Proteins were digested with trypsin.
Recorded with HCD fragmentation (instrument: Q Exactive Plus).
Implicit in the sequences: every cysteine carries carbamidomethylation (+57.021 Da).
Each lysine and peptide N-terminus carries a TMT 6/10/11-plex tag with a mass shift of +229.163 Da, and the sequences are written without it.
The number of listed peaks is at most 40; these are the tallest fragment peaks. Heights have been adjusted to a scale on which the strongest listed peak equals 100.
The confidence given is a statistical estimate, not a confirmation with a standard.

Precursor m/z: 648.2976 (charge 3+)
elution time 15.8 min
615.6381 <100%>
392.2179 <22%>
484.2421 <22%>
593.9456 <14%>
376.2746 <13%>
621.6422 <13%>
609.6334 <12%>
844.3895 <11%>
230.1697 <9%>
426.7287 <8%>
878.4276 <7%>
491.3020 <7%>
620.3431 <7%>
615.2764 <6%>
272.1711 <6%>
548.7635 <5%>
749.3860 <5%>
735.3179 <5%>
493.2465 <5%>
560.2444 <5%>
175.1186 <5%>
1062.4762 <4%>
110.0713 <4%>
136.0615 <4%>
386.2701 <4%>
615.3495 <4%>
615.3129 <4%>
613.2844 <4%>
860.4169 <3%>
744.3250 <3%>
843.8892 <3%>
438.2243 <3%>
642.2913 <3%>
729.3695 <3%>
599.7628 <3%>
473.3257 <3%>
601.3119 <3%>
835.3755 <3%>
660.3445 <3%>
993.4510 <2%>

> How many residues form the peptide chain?
12 residues in total.

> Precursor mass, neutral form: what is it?
Computed: 1941.871 Da. Method: (m/z − 1.00728) × 3.

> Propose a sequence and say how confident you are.
1. RPNADS(+79.97)DEEEDK (confidence 99%)

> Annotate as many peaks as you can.
y1 +K (376.2746), y2 +D (491.3020), y3 +E (620.3431), y4 +E (749.3860), y5 +E (878.4276), y6 +D (993.4510), b1 +R (386.2701), b5(2+) (392.2179), y5-18 (860.4169), y7-98 (1062.4762), b6-98(2+) (426.7287), b7-98(2+) (484.2421), b8-98(2+) (548.7635), b9-98(2+) (613.2844), b11-98(2+) (735.3179), parent-98(3+) (615.6381), parent-18(3+) (642.2913), whole tag (230.1697)

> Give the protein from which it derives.
Cleavage stimulation factor subunit 3 (cstf3, F1QIB2), residues 685 to 696.

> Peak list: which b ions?
b1 and b5.

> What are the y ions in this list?
y1, y2, y3, y4, y5 and y6.